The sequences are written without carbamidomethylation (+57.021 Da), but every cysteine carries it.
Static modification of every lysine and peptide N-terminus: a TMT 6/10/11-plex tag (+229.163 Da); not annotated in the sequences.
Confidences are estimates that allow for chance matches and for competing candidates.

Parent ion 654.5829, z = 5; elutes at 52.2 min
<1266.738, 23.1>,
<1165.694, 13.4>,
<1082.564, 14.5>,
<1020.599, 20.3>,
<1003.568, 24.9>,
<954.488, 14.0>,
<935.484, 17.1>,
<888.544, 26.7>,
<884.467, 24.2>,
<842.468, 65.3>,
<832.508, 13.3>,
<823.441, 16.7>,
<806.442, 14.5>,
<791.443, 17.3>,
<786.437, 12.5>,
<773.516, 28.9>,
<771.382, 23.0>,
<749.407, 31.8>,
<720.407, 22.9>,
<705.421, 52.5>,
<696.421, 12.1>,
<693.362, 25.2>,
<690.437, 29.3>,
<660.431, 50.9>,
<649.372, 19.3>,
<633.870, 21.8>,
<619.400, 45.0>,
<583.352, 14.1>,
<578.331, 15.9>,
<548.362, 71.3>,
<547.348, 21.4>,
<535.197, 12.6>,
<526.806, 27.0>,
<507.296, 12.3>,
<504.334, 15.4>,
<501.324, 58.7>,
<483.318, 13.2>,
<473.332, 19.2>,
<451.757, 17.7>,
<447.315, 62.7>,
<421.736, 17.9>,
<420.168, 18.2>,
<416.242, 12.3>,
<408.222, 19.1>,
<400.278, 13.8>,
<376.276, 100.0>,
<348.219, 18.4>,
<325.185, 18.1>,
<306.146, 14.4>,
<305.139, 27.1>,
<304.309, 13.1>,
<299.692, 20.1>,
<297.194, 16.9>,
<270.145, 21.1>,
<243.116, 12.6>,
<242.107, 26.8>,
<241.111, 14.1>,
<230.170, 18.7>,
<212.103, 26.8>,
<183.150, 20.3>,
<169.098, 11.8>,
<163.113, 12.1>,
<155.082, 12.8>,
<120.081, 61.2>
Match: AVTPPM(ox)PLLTPATPGGLPPAAAVAAAAATAK - 90%
PTMs: oxidation on M6; Calculated mass: 3267.8671 Da; Intensity explained: 45%; Protein match: Poly(U)-binding-splicing factor PUF60 (Puf60, Q9WV25); Stretches of unproven order: A1-V2, P4-M6, P7-L9, P11-L17, P18-A24
Labelled peaks:
- 212.103: int PGG
- 230.170: whole tag
- 270.145: int TPA
- 325.185: int PGGL
- 376.276: y(1)
- 400.278: b(2)
- 408.222: int PPAAA
- 447.315: y(2)
- 473.332: a(3)
- 483.318: b(3)-H2O
- 501.324: b(3)
- 507.296: int PPAAAV
- 548.362: y(3)
- 619.400: y(4)
- 690.437: y(5)
- 696.421: y(14)-H2O++
- 705.421: y(14)++
- 832.508: y(7)
- 842.468: b(6)
- 1165.694: b(9)
- 1266.738: b(10)

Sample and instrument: The sample originates from Rattus norvegicus. The study asks how gonadotropin-releasing hormone (GnRH) stimulation changes protein abundance and protein phosphorylation in the rat adenohypophysis, in relation to FSH synthesis and secretion. Male rats received a GnRH analog (gonadorelin) or served as negative controls, three pooled replicates per group. Samples were TMT-labelled, combined, fractionated by high-pH HPLC and analysed for the proteome and an IMAC-enriched phosphoproteome. Sample conditions: material: adenohypophysis; multiplexed conditions: negative control and GnRH (gonadorelin) treated. Proteolysis was carried out with trypsin. Measured on Q Exactive HF (HCD).